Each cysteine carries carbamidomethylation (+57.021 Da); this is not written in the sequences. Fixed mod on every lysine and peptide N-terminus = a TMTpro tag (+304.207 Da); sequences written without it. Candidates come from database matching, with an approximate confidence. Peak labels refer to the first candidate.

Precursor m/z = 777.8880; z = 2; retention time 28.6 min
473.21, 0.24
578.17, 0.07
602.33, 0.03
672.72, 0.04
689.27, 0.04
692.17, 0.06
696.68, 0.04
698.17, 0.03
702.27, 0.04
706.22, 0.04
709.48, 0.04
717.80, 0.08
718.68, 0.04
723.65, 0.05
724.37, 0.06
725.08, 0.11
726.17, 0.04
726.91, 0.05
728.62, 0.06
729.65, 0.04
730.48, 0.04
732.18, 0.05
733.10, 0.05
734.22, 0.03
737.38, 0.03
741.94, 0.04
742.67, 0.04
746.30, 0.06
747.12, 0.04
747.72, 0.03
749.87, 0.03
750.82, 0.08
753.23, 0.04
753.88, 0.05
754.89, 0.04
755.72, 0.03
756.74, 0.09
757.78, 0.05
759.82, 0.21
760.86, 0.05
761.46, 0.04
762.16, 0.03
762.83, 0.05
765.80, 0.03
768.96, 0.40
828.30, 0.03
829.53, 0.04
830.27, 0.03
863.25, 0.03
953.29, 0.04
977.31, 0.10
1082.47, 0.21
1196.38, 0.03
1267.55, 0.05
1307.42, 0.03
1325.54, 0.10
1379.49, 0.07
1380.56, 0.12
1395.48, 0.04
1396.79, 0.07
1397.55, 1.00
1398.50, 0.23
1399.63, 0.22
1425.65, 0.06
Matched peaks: y5 473.21 | y6 602.33 | y7 689.27 | y9 863.25 | y10 977.31 | b3 578.17 | b4 692.17 | b7 953.29 | b8 1082.47 | b10 1196.38 | b11 1267.55 | b12 1380.56 | precursor-18^2 768.96
Plausible peptides:
* GSENSSSEGGALR, probability 99%
PTMs: only the fixed ones; Calculated mass: 1553.7606 Da; Error: +0.5 ppm; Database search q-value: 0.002; Protein match: Guanine nucleotide exchange factor DBS (MCF2L, O15068); Protein's organism: Homo sapiens

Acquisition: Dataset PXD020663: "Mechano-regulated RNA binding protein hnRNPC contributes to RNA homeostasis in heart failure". This one is from Homo sapiens. Enzyme: trypsin. Mass spectrometer: Orbitrap Fusion Lumos. Fragmentation method: CID. Fragment masses are of low resolution, good to about 0.5 m/z.